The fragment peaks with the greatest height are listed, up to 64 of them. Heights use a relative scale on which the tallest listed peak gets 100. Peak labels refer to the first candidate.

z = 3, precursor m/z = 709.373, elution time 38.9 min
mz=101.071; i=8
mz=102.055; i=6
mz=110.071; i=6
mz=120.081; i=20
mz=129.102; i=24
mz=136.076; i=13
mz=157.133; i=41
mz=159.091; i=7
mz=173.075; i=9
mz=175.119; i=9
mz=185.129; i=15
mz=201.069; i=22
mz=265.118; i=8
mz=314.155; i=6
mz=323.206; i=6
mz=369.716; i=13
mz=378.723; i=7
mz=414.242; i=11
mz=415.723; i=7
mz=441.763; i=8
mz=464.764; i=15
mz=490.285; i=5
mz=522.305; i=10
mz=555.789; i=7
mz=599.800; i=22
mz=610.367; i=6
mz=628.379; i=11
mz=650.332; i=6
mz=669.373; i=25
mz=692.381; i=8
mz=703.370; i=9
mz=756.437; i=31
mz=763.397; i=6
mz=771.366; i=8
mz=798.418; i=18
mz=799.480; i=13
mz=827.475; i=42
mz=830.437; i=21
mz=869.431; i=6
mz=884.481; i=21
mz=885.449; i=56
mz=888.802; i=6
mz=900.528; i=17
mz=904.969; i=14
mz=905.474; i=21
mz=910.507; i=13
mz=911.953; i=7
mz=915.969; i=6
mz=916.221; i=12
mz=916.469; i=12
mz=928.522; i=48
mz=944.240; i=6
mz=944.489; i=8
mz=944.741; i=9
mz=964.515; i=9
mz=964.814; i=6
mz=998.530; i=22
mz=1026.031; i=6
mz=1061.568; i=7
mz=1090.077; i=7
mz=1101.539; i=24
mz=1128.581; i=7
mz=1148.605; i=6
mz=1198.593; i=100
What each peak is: {"y10": 1198.593, "y7": 885.449, "b9": 928.522, "b8": 827.475, "b7": 756.437, "y5": 669.373, "y9": 1101.539, "y10^2": 599.800, "internal PC": 201.069, "y8": 998.530, "imm. F": 120.081, "y6": 798.418, "a9": 900.528, "b9^2": 464.764, "b7-18^2": 369.716, "b9-18": 910.507, "a8": 799.480, "b8^2": 414.242, "b6": 628.379, "y4": 522.305, "parent-18^3": 703.370, "y1": 175.119, "internal PC-28": 173.075, "imm. Q": 101.071, "b11-18^2": 555.789, "b7^2": 378.723, "b11": 1128.581, "b6-18": 610.367, "imm. E": 102.055, "internal PCI": 314.155}
Best candidate: LRITGSQATPCISEFSLFR (99%)
PTMs: none
Formula: C94H152N26O28S
Theoretical neutral mass: 2125.0990 Da
Explained intensity: 63%
Cleavages seen: 11 of 18
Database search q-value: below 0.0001
Residues whose order the peaks leave open: L1-S6, S16-F18

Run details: Source species: Akkermansia muciniphila ATCC BAA-835. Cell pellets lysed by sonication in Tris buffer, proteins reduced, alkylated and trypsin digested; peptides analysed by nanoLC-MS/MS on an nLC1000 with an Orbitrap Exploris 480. Conditions of this sample: strain: MucT (ATCC BAA-835); material: cells; medium: basal medium; treatment: vehicle control; time: 12 h. The proteins were cleaved with trypsin. These are HCD spectra acquired on Orbitrap Exploris 480.